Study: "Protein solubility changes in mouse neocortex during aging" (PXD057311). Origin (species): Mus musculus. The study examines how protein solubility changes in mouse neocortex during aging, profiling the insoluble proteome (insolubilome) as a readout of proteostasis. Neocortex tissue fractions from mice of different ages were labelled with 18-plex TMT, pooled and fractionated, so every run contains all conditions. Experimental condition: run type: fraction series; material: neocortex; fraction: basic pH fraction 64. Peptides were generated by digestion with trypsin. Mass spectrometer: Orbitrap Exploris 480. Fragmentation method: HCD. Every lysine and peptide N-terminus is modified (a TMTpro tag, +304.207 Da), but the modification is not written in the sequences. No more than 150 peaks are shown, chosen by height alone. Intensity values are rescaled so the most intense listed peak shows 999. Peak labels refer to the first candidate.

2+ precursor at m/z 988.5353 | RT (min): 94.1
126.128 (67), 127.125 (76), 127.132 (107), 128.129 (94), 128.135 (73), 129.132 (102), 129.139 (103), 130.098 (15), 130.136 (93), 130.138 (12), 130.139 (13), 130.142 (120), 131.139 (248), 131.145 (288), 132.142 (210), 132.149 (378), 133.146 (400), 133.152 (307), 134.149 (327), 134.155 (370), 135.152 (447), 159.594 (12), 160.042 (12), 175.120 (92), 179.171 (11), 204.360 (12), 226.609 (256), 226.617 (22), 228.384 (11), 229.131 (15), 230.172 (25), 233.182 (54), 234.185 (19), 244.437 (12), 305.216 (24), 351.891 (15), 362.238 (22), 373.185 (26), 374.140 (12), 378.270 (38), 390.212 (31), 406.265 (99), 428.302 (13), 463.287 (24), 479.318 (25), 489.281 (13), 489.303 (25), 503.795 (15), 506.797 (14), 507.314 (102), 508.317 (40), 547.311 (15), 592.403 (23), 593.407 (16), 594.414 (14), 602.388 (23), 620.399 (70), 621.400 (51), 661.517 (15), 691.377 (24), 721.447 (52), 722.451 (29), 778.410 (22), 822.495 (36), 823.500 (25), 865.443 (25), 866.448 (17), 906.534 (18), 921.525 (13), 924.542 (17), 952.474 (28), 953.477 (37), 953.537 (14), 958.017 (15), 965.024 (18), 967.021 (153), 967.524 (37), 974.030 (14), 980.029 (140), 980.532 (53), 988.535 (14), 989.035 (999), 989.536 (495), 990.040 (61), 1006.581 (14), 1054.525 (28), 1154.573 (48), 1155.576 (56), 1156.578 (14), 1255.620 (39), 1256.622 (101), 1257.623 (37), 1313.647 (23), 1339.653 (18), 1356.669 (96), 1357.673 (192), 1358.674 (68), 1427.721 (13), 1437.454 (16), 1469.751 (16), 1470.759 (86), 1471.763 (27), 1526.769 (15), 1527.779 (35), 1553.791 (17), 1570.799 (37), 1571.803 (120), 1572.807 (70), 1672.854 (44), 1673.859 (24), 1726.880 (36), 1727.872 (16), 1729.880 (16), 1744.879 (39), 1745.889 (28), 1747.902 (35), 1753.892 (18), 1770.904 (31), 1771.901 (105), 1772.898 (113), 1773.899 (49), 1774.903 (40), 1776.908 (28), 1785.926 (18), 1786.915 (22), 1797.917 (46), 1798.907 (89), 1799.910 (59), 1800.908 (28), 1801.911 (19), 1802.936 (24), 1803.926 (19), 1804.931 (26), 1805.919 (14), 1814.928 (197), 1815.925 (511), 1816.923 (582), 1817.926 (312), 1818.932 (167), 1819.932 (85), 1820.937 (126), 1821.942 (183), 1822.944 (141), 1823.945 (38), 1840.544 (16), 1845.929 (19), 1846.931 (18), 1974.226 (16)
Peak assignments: 175.12 [y1]; 390.21 [y4]; 489.28 [y5]; 691.38 [y7]; 778.41 [y8]; 865.44 [y9]; 952.47 [y10]; 1154.57 [y12]; 1255.62 [y13]; 1356.67 [y14]; 1469.75 [y15]; 1570.80 [y16]; 406.27 [b1]; 507.31 [b2]; 620.40 [b3]; 721.45 [b4]; 822.50 [b5]; 229.13 [y2-NH3]; 373.19 [y4-NH3]; 1339.65 [y14-NH3]; 489.30 [b2-H2O]; 602.39 [b3-H2O]; 1006.58 [b7-H2O]; 378.27 [a1]; 479.32 [a2]; 592.40 [a3]; 980.03 [p-NH3^2]; 988.54 [p^2]; 305.22 [intact tag]; 126.13 [tag reporter]; 127.13 [tag reporter]; 127.13 [tag reporter]; 128.13 [tag reporter]; 128.14 [tag reporter]; 129.13 [tag reporter]; 129.14 [tag reporter]; 130.14 [tag reporter]; 130.14 [tag reporter]; 130.14 [tag reporter]; 130.14 [tag reporter]; 131.14 [tag reporter]; 131.15 [tag reporter]; 132.14 [tag reporter]; 132.15 [tag reporter]; 133.15 [tag reporter]; 133.15 [tag reporter]; 134.15 [tag reporter]; 134.16 [tag reporter]; 135.15 [tag reporter]; 508.32 [b2+i]; 593.41 [a3+i]; 621.40 [b3+i]; 722.45 [b4+i]; 823.50 [b5+i]; 866.45 [y9+i]; 980.53 [p-NH3^2+i]; 1155.58 [y12+i]; 1156.58 [y12+2i]
Peptide candidates: {"TTITTTTSSSTTVGSAR": 0.99}
Elemental formula: C74[13C]7H143N21[15N]2O33 | Calculated monoisotopic mass: 1975.0394 Da | Error: +8.4 ppm | From protein: Myeloid-associated differentiation marker (Myadm, O35682) | Location: 8-24 | Stretches of unproven order: G14-A16